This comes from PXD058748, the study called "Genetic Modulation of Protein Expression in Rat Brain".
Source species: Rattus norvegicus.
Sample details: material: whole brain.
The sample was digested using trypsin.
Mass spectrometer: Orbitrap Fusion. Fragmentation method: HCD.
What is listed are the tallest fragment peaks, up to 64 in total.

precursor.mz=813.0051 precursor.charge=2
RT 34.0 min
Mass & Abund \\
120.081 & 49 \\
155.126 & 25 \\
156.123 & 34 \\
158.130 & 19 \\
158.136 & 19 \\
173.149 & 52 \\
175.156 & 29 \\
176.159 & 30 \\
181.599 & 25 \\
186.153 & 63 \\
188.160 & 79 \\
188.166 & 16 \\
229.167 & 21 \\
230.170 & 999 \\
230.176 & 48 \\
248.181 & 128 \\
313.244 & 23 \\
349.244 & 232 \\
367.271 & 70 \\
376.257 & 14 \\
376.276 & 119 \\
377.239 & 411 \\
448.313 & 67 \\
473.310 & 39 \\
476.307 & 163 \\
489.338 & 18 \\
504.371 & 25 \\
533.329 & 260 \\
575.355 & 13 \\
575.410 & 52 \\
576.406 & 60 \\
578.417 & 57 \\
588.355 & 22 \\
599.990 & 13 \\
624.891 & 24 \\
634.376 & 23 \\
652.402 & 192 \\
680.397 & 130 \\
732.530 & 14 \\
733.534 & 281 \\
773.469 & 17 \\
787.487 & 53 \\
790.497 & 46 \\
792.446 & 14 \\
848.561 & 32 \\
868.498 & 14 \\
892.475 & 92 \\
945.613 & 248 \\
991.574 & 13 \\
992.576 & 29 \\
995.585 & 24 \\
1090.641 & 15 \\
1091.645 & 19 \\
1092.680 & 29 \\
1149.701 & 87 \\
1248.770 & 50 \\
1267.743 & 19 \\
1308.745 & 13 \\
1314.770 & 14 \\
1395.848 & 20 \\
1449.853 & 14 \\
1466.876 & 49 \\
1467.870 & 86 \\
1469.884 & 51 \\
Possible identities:
#1 [TMT6plex]-FVGFPDK[TMT6plex]K[TMT6plex] | 99%
PTMs: a TMT 6/10/11-plex tag on the N-terminus, a TMT 6/10/11-plex tag on K7 and a TMT 6/10/11-plex tag on K8
Calculated monoisotopic mass: 1623.9957 Da
Intensity explained: 70%
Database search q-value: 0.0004
Organism: Rattus norvegicus
Residues the ladder does not order: none
Assignments: 120.08 [immonium F], 230.17 [cleaved tag], 349.24 [a1], 376.28 [y1], 377.24 [b1], 448.31 [a2], 473.31 [y4++], 476.31 [b2], 533.33 [b3], 575.36 [y6++], 624.89 [y7++], 652.40 [a4], 680.40 [b4], 733.53 [y2], 848.56 [y3], 892.48 [b6], 945.61 [y4], 1092.68 [y5], 1149.70 [y6], 1248.77 [y7]